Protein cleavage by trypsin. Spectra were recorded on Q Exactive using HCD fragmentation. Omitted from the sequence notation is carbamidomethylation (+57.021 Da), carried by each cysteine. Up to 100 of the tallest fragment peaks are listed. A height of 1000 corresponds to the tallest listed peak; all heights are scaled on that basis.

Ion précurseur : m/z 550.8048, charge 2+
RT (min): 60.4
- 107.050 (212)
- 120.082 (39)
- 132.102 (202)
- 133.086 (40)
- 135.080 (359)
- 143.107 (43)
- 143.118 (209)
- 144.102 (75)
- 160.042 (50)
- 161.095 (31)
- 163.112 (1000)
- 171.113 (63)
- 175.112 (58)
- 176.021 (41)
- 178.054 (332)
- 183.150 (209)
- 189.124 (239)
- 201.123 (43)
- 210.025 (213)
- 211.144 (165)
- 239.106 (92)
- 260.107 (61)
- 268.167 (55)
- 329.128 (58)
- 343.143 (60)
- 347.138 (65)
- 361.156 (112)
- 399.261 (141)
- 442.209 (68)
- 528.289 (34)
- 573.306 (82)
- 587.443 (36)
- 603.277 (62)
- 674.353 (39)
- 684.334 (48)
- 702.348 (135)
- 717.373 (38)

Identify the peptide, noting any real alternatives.
VCSLLEPLGL (prob. 99%)

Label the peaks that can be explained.
132.102	y1
189.124	y2
399.261	y4
260.107	b2
347.138	b3
573.306	b5
702.348	b6
171.113	y2-H2O
329.128	b3-H2O
442.209	b4-H2O
684.334	b6-H2O
674.353	a6
268.167	int. PLG
343.143	int. CSL-H2O
361.156	int. CSL

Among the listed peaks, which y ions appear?
y1, y2 and y4.